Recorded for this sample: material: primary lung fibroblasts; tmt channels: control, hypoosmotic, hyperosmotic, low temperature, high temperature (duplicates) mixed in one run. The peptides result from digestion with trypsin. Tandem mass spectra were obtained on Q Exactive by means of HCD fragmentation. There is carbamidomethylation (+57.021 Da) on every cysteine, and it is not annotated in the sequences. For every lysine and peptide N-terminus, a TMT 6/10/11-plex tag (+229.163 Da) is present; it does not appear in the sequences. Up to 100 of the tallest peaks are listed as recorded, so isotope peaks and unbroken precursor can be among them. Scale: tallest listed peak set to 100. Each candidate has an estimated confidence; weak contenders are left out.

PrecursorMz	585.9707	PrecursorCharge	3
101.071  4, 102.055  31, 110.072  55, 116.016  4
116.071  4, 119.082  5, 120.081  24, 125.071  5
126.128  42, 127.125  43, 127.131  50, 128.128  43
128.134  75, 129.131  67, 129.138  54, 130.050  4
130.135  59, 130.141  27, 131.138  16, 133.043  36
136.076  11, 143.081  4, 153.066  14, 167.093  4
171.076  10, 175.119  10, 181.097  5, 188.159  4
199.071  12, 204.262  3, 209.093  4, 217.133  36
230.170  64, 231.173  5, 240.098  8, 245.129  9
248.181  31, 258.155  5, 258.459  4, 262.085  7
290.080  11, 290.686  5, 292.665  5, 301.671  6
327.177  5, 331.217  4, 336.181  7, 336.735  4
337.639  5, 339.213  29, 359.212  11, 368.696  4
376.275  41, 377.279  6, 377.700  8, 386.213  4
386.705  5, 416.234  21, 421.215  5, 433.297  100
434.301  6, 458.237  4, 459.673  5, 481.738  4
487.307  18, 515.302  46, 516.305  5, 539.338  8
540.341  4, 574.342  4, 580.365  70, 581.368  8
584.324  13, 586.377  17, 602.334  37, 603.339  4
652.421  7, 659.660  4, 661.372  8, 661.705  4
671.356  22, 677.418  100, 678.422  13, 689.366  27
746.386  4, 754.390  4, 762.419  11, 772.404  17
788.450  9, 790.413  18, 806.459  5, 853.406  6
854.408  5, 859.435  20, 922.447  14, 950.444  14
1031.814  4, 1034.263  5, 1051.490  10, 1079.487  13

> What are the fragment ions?
376.275 y1, 433.297 y2, 580.365 y3, 290.686 y3++, 677.418 y4, 339.213 y4++, 806.459 y5, 359.212 b1, 416.234 b2, 515.302 b3, 602.334 b4, 689.366 b5, 790.413 b6, 950.444 b7, 1079.487 b8, 788.450 y5-H2O, 584.324 b4-H2O, 671.356 b5-H2O, 772.404 b6-H2O, 331.217 a1, 487.307 a3, 574.342 a4, 661.372 a5, 762.419 a6, 922.447 a7, 1051.490 a8, 217.133 internal PF-CO, 245.129 internal PF, 262.085 internal TC, 290.080 internal CE, 102.055 immonium E, 120.081 immonium F, 133.043 immonium C(cam), 230.170 whole tag, 126.128 tag reporter, 127.125 tag reporter, 127.131 tag reporter, 128.128 tag reporter, 128.134 tag reporter, 129.131 tag reporter, 129.138 tag reporter, 130.135 tag reporter, 130.141 tag reporter, 131.138 tag reporter, 231.173 whole tag iso1, 377.279 y1 iso1, 434.301 y2 iso1, 516.305 b3 iso1, 581.368 y3 iso1, 603.339 b4 iso1, 678.422 y4 iso1

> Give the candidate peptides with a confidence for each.
EGVSSTCEPFGK
ID confidence: near certain